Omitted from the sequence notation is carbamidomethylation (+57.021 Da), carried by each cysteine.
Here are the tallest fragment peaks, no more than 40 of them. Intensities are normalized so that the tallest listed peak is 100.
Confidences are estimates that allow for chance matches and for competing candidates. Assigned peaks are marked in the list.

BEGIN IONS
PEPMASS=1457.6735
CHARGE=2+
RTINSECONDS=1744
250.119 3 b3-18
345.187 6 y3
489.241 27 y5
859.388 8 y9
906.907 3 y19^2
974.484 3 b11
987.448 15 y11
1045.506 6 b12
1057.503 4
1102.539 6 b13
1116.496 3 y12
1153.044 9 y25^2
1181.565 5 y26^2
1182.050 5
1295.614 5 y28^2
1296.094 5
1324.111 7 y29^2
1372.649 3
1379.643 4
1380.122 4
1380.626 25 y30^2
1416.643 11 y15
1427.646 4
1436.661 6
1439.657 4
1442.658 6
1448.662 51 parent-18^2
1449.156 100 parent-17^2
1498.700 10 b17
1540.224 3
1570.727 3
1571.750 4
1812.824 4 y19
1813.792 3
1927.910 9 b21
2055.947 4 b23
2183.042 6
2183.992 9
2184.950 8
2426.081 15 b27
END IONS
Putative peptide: GPP[+15.9949]GPMGPPGLAGP[+15.9949]PGESGREGAP[+15.9949]GAEGSP[+15.9949]GR
Reliability: 25%
Also possible: GP[+15.9949]PGPMGPPGLAGPP[+15.9949]GESGREGAP[+15.9949]GAEGSP[+15.9949]GR 15%; something unlisted 60%
Too few site-determining ions to place the modification firmly.
Precursor neutral mass: 2913.332 Da

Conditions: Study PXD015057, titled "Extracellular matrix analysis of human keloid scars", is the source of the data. The sample material stems from Homo sapiens. Conditions of this sample: material: dermis (de-epithelialized skin); extract: 4 M guanidine hydrochloride (integral ECM fraction). Peptides were generated by digestion with trypsin. Spectra from Q Exactive.